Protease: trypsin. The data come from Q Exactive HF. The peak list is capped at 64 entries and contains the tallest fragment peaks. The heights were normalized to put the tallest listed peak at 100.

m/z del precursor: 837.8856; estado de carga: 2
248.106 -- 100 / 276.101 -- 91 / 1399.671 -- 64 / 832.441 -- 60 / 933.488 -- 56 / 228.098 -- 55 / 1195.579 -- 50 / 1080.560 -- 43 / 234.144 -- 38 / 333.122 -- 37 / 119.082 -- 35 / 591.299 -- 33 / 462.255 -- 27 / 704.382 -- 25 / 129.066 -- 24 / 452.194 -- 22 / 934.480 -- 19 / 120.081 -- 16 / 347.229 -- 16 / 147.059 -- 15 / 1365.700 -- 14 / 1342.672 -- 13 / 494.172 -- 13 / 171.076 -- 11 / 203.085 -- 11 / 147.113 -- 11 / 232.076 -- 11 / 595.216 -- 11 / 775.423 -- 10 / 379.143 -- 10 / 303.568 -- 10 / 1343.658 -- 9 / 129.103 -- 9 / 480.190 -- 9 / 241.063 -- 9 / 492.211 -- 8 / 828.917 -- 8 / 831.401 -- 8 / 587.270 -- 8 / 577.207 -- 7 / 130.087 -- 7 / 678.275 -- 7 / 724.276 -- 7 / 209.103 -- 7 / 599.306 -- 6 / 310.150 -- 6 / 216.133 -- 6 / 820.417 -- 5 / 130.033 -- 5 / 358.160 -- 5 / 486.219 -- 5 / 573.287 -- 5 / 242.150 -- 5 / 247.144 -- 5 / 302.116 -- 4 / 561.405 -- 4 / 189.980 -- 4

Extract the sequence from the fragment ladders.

The precursor's neutral mass is 1673.757 Da, given m/z 837.8856 and charge 2+.

In the y series, reading runs from the C-terminus and begins at water plus a proton (19.018):
y1 147.113: +128.095 = K
y2 234.144: +87.031 = S
y3 347.229: +113.085 = L/I
y4 462.255: +115.026 = D
y5 591.299: +129.044 = E
y6 704.382: +113.083 = L/I
y7 775.423: +71.041 = A
y8 832.441: +57.018 = G
y9 933.488: +101.047 = T
y10 1080.560: +147.072 = F
y11 1195.579: +115.019 = D
y13 1399.671: +204.092 = a gap that could be F + G
Remainder from the last y ion to MH+: 275.09 = a gap that could be C(+71.04) + T, or M(+15.99) + Q

Starting from a proton (1.007), the b series reads from the N-terminus:
b2 276.101: +275.094 = a gap that could be C(+71.04) + T, or M(+15.99) + Q
b3 333.122: +57.021 = G
b4 480.190: +147.068 = F
b5 595.216: +115.026 = D

These singly charged ions give only part of the sequence: <gap 275.094>GFDFTGALEDLSK. Mass does not tell L from I, so L stands for either.

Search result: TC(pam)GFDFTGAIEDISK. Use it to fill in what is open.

275.094: TC(pam), 275.094 by calculation
Whole peptide: calculated 1673.761 Da, measured 1673.757.

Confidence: high, 99%
Peak labels: {"120.081": "imm F", "129.066": "int(GA)", "129.103": "y1-18", "130.087": "y1-17", "147.113": "y1", "216.133": "y2-18", "232.076": "int(C(pam)G)", "234.144": "y2", "242.150": "int(GAI)", "248.106": "a2", "276.101": "b2", "333.122": "b3", "347.229": "y3", "358.160": "int(IED)", "379.143": "int(C(pam)GF)", "452.194": "a4", "462.255": "y4", "480.190": "b4", "494.172": "int(C(pam)GFD)", "573.287": "y5-18", "577.207": "b5-18", "591.299": "y5", "595.216": "b5", "704.382": "y6", "724.276": "b6-18", "775.423": "y7", "832.441": "y8", "933.488": "y9", "1080.560": "y10", "1195.579": "y11", "1399.671": "y13"}